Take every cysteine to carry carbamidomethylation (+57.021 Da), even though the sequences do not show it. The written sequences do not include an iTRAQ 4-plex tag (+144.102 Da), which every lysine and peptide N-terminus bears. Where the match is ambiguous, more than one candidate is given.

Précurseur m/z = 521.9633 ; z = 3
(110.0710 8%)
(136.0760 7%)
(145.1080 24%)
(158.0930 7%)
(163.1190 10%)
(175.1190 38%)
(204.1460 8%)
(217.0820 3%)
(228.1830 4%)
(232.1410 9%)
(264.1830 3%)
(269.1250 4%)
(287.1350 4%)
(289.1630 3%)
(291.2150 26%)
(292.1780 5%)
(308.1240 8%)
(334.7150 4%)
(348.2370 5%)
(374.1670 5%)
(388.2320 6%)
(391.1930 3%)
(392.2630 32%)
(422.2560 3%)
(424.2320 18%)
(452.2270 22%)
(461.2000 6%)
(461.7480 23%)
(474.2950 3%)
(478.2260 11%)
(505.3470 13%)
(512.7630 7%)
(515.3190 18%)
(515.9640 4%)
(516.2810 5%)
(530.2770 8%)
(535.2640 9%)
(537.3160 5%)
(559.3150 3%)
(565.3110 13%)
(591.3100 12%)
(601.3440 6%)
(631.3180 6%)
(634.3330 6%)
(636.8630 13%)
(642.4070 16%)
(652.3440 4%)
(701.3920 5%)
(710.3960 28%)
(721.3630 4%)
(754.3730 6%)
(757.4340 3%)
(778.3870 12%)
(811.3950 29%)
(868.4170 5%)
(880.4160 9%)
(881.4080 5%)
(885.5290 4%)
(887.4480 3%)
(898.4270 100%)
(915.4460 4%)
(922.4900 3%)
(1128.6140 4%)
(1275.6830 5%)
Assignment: FAGDKDHLTK
ID confidence: 90%
Also possible: none close
PTMs: only the fixed ones | Formula: C62[13C]9H114N17[15N]3O19 | Precursor mass error: -6.5 ppm | Share of listed intensity explained: 31% | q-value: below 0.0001 | Taxon: Mus musculus | Observed mass: 1562.868 Da | Order taken from the database: G3-D4
Peak identities: y1 (291.2150) | y2 (392.2630) | y3 (505.3470) | y4 (642.4070) | y5 (757.4340) | y6++ (515.3190) | y8++ (601.3440) | y9++ (636.8630) | b1 (292.1780) | b4 (535.2640) | b6 (922.4900) | b6++ (461.7480) | b7++ (530.2770) | a1 (264.1830) | precursor-H2O+++ (515.9640) | immonium H (110.0710) | whole tag (145.1080)

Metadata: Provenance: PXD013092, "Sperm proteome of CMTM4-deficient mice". organism=Mus musculus. The sample: material: sperm; itraq mix: Cmtm4 knockout and wild type. The digesting enzyme was trypsin. Acquisition was done on Q Exactive.